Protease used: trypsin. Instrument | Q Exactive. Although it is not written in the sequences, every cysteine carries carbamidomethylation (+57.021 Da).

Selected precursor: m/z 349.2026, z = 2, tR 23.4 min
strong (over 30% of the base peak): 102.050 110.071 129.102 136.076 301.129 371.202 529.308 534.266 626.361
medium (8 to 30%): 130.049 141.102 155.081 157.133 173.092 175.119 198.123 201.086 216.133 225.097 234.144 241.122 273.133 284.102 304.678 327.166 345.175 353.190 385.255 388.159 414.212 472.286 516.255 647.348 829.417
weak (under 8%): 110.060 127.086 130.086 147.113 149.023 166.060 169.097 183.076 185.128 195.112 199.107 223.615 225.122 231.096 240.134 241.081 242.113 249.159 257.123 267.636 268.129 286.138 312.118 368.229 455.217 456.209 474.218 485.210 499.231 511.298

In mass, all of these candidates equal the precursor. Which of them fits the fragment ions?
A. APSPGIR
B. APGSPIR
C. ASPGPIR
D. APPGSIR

B fits best. b and y ions matched: 4 for A, 6 for B, 3 for C and 4 for D.

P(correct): 99%
Identified fragments:
141.102  a2
169.097  b2
175.119  y1
198.123  a3
242.113  internal PGS
304.678  y6-H2O^2
368.229  y3-NH3
385.255  y3
472.286  y4
511.298  y5-H2O
529.308  y5
626.361  y6